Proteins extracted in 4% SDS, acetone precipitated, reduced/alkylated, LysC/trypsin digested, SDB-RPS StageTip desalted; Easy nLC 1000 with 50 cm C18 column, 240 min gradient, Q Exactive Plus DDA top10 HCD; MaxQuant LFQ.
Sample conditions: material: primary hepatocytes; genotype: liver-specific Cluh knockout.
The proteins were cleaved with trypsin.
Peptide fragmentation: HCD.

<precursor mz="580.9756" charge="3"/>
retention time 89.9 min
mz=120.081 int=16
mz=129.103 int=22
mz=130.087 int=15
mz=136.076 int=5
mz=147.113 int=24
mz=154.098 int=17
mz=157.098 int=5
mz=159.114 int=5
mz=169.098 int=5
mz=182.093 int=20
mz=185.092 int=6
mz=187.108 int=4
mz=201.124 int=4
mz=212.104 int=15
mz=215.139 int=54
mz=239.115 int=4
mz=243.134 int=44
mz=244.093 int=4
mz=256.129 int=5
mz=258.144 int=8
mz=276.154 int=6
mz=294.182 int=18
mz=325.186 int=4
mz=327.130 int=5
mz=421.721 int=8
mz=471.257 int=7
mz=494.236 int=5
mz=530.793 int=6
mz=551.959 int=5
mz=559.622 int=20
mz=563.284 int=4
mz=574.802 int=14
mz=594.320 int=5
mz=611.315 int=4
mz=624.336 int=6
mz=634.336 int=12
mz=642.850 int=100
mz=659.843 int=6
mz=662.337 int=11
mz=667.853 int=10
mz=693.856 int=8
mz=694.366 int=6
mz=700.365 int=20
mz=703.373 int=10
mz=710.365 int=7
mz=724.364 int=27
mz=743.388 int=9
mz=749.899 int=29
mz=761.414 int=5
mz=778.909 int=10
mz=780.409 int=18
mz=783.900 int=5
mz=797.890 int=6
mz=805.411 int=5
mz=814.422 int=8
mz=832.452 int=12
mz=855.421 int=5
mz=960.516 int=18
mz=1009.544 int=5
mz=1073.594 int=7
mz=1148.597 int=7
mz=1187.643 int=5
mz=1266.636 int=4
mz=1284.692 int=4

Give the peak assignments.
| m/z | ion |
|---|---|
| 147.113 | y1 |
| 276.154 | y2 |
| 662.337 | y5 |
| 761.414 | y6 |
| 832.452 | y7 |
| 960.516 | y8 |
| 1073.594 | y9 |
| 1187.643 | y10 |
| 594.320 | y10 2+ |
| 1284.692 | y11 |
| 642.850 | y11 2+ |
| 700.365 | y12 2+ |
| 749.899 | y13 2+ |
| 814.422 | y14 2+ |
| 243.134 | b2 |
| 129.103 | y1-H2O |
| 130.087 | y1-NH3 |
| 258.144 | y2-H2O |
| 634.336 | y11-NH3 2+ |
| 805.411 | y14-H2O 2+ |
| 215.139 | a2 |
| 212.104 | internal PN |
| 325.186 | internal PNI |
| 327.130 | internal DPN |

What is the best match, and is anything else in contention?
LEVDPNIQAVRTQ[+0.9840]EK (fairly confident, 95%)

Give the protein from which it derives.
Keratin, type II cytoskeletal 8 (Krt8, P11679), residues 84 to 98.

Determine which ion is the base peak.
Assignment for m/z 642.850: y11 2+, i.e. the last 11 residues (PNIQAVRTQEK), charge 2+.